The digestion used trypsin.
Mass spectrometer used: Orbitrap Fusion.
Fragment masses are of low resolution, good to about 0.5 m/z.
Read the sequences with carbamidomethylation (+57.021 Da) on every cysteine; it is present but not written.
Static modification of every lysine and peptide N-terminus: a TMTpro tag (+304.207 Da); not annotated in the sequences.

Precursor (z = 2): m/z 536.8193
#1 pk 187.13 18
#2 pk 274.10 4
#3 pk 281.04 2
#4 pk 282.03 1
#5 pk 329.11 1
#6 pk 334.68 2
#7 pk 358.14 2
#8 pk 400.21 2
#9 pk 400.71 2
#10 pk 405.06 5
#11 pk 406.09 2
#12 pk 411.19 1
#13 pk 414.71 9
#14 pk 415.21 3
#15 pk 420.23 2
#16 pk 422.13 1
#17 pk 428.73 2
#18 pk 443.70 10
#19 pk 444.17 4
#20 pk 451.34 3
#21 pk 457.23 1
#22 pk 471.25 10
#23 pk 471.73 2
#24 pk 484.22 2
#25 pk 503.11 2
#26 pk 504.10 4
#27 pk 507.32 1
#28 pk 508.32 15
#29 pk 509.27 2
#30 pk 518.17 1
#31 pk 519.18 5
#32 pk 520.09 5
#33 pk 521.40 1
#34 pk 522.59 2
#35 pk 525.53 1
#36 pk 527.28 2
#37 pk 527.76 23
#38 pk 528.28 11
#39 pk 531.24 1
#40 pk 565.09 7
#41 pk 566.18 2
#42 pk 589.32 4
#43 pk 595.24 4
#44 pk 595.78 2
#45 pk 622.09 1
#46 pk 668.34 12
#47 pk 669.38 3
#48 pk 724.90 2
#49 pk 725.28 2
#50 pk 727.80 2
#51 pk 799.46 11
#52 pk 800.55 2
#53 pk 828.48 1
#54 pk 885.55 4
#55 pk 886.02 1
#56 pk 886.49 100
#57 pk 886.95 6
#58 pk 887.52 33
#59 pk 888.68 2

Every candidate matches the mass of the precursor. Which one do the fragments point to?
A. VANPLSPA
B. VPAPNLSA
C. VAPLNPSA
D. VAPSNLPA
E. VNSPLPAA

A fits best.

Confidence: strong, 90%
Assignments: 187.13 (y2), 274.10 (y3), 484.22 (y5), 527.76 (precursor-H2O 2+), 589.32 (b3), 668.34 (b4-H2O), 799.46 (b5), 800.55 (b5 isotope), 886.49 (b6)